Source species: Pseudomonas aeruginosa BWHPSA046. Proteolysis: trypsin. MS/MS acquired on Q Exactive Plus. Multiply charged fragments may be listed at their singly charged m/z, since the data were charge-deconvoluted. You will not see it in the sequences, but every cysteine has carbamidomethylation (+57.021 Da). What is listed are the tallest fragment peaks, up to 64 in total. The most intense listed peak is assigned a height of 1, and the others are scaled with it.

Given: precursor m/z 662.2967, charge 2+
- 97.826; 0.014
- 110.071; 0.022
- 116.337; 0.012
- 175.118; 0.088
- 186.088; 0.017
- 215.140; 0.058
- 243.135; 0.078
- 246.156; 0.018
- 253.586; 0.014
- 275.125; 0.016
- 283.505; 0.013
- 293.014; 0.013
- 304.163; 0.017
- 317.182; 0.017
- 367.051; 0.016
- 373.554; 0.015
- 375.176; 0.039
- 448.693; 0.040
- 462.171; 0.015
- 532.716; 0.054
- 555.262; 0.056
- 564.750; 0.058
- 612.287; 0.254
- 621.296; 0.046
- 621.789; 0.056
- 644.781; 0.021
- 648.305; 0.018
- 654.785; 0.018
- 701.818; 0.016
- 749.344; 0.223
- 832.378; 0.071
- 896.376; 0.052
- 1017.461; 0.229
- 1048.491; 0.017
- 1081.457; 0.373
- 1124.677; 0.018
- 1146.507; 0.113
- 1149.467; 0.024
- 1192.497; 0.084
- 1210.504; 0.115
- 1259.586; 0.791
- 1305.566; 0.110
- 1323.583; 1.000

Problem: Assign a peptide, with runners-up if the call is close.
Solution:
- IEGQM[Oxidation]HGGGHER: 0.99

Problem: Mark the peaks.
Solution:
m/z 110.071: imm H
m/z 175.118: y1+
m/z 215.140: a2+
m/z 243.135: b2+
m/z 304.163: y2+
m/z 375.176: y7++
m/z 448.693: y8++
m/z 532.716: y10-NH3++
m/z 555.262: y5+
m/z 612.287: y6+
m/z 749.344: y7+
m/z 832.378: y8-CH4SO+
m/z 896.376: y8+
m/z 1017.461: y10-CH4SO+
m/z 1081.457: y10+
m/z 1146.507: y11-CH4SO+
m/z 1149.467: b11+
m/z 1192.497: y11-H2O+
m/z 1210.504: y11+
m/z 1323.583: precursor+

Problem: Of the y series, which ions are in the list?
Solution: y1, y2, y5, y6, y7, y8, y10 and y11.

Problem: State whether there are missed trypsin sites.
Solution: No missed sites.

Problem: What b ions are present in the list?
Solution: b2 and b11.

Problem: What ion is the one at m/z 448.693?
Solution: You are looking at y8++ at m/z 448.693, which corresponds to the last 8 residues (MHGGGHER), charge 2+.